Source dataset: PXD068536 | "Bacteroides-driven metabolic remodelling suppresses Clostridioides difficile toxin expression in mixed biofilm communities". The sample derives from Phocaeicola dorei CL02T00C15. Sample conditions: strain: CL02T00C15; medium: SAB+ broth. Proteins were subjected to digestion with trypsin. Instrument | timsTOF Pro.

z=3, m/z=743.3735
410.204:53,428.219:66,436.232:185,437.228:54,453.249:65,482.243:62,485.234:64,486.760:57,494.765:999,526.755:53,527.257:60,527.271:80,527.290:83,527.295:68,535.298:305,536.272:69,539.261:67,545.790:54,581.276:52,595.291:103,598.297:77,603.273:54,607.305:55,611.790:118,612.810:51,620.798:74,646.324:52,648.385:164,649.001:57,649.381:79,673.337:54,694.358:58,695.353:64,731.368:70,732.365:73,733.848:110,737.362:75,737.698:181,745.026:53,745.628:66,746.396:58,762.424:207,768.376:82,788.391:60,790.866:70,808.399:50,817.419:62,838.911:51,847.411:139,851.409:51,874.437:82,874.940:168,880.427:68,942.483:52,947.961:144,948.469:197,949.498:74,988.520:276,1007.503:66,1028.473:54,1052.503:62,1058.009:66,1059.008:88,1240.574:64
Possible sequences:
* IGYFNVDKDSTPENLVFNR [99%]
Chemical formula: C100H150N26O32
Precursor error: +3.5 ppm
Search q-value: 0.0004
Observed mass: 2227.099 Da
Peak identities: y3 = 436.232, y7-H2O^2 = 437.228, y8^2 = 494.765, b9^2 = 526.755, b9^2+i = 527.257, y4 = 535.298, y9-H2O^2 = 536.272, b5 = 595.291, b11-H2O^2 = 611.790, b11^2 = 620.798, y11^2 = 646.324, y5 = 648.385, b6 = 694.358, b13^2 = 733.848, parent-H2O^3 = 737.362, parent-NH3^3 = 737.698, y6 = 762.424, b14^2 = 790.866, y14-H2O^2 = 808.399, y14^2 = 817.419, b15^2 = 847.411, y15^2 = 874.437, y15^2+i = 874.940, y16^2 = 947.961, y16^2+i = 948.469, y8 = 988.520, b9 = 1052.503, y18^2 = 1058.009, b11 = 1240.574